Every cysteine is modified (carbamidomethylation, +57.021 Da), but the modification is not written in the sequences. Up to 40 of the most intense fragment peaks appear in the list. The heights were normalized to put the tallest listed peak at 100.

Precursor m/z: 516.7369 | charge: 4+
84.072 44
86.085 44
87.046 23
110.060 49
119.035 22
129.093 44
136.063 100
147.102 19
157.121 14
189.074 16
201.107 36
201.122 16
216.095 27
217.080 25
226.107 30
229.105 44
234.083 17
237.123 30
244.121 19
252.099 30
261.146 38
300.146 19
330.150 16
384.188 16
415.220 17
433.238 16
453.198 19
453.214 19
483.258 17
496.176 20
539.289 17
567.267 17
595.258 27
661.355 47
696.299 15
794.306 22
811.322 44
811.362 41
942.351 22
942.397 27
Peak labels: 433.238 -> y4, 661.355 -> y6, 217.080 -> b2, 453.214 -> b4, 696.299 -> b6, 811.322 -> b7, 942.351 -> b8, 794.306 -> b7-NH3
Possible peptides:
1) SEVHNEDMYNAIDLATNK - 90%
Modifications: none | Chemical formula: C86H134N24O33S | Theoretical neutral mass: 2062.9266 Da | Precursor mass error: -3.9 ppm | Bond coverage: 7 of 17 | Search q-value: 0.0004 | Measured neutral mass: 2062.918 Da

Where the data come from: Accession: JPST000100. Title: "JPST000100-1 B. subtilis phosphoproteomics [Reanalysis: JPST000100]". The sample comes from Bacillus subtilis. Experimental condition: extract: phosphopeptide enrichment. The proteins underwent trypsin digestion. The data come from TripleTOF 5600.